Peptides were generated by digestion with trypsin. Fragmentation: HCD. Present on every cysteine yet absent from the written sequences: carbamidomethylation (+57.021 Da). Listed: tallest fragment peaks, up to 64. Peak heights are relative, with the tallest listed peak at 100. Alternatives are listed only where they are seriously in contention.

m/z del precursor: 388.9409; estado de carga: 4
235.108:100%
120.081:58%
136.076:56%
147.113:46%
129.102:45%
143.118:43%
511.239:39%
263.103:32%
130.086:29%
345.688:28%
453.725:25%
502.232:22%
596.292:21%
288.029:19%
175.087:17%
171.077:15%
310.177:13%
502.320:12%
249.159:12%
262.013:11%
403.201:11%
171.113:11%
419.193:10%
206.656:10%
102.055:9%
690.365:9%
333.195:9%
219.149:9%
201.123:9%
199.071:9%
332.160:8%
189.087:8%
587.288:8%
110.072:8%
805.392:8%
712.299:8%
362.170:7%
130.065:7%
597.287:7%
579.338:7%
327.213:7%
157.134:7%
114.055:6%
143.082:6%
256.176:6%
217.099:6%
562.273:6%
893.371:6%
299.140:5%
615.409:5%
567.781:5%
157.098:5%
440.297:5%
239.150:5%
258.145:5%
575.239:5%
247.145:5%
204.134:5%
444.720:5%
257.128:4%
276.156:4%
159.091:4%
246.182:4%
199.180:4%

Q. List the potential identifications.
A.
1. DFVGLDTDSRHYK | confident, 99%

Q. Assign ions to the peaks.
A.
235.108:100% a2
120.081:58% F immonium
136.076:56% Y immonium
147.113:46% y1
129.102:45% y1-H2O
143.118:43% int. GL-CO
511.239:39% y8++
263.103:32% b2
130.086:29% y1-NH3
345.688:28% y5++
453.725:25% y7++
502.232:22% y8-H2O++
596.292:21% y10++
288.029:19% unassigned
175.087:17% unassigned
171.077:15% unassigned
310.177:13% y2
502.320:12% unassigned
249.159:12% unassigned
262.013:11% unassigned
403.201:11% y6++
171.113:11% int. GL
419.193:10% b4
206.656:10% unassigned
102.055:9% unassigned
690.365:9% y5
333.195:9% unassigned
219.149:9% int. FV-CO
201.123:9% unassigned
199.071:9% unassigned
332.160:8% unassigned
189.087:8% unassigned
587.288:8% y10-H2O++
110.072:8% H immonium
805.392:8% y6
712.299:8% unassigned
362.170:7% b3
130.065:7% unassigned
597.287:7% unassigned
579.338:7% unassigned
327.213:7% unassigned
157.134:7% unassigned
114.055:6% unassigned
143.082:6% unassigned
256.176:6% unassigned
217.099:6% unassigned
562.273:6% unassigned
893.371:6% unassigned
299.140:5% unassigned
615.409:5% unassigned
567.781:5% y9++
157.098:5% int. VG
440.297:5% unassigned
239.150:5% unassigned
258.145:5% unassigned
575.239:5% unassigned
247.145:5% int. FV
204.134:5% unassigned
444.720:5% y7-H2O++
257.128:4% unassigned
276.156:4% unassigned
159.091:4% unassigned
246.182:4% unassigned
199.180:4% unassigned

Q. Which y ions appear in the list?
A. y1, y2, y5, y6, y7, y8, y9 and y10.

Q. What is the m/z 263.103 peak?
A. m/z 263.103 is assigned as b2, that is, the first 2 residues (DF), charge 1+.

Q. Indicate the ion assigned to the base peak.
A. m/z: 235.108 | Ion: a2 | Description: the first 2 residues (DF), charge 1+, minus CO

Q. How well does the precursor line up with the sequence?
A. The calculated m/z equals 388.9402; accordingly, the error equals +1.8 ppm.